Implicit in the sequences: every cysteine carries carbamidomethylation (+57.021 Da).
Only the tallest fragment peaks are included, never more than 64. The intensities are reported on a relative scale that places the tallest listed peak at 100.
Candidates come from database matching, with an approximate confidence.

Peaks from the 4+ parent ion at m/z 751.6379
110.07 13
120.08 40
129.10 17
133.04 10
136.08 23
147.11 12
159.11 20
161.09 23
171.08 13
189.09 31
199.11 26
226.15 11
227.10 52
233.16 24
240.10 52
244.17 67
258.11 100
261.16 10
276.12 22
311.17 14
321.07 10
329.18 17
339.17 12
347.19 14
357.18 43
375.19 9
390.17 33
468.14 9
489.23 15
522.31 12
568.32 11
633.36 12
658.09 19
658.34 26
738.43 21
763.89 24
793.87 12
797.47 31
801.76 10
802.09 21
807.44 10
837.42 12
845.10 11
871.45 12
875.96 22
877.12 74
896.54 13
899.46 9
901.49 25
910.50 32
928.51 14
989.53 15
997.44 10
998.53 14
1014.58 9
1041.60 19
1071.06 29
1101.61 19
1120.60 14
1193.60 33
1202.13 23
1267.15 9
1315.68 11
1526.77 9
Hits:
- TSSVPEYVYNLHLVENDFVGGRSPVPK - very high
PTMs: none | Chemical formula: C136H207N35O42 | Calculated mass: 3002.5138 Da | Precursor error: +2.9 ppm | Matched intensity: 63% | Cleavages seen: 14 of 26 | From protein: Plakophilin-2 (PKP2, Q99959) | Location: 80-106 | Organism: Homo sapiens | Neutral mass: 3002.522 Da
Annotation: 147.11 (y1), 244.17 (y2), 797.47 (y8), 896.54 (y9), 522.31 (y10^2), 807.44 (y15^2), 875.96 (y16^2), 989.53 (y18^2), 1071.06 (y19^2), 1120.60 (y20^2), 1202.13 (y21^2), 801.76 (y21^3), 877.12 (y23^3), 189.09 (b2), 276.12 (b3), 375.19 (b4), 129.10 (y1-H2O), 226.15 (y2-H2O), 1193.60 (y21-NH3^2), 171.08 (b2-H2O), 258.11 (b3-H2O), 357.18 (b4-H2O), 161.09 (a2), 347.19 (a4), 199.11 (internal PE-CO), 227.10 (internal PE), 390.17 (internal PEY), 489.23 (internal VPEY), 110.07 (immonium H), 120.08 (immonium F), 136.08 (immonium Y), 802.09 (y21^3 13C)

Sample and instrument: The material is from Homo sapiens. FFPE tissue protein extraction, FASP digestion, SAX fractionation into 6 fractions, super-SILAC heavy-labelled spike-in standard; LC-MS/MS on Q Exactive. Sample conditions: material: prostate tissue, FFPE radical prostatectomy; extract: whole cell protein extract, FASP digest; method: super-SILAC spike-in, SAX fractionation, Q Exactive. The enzyme used for digestion was trypsin. Tandem mass spectra were obtained by HCD.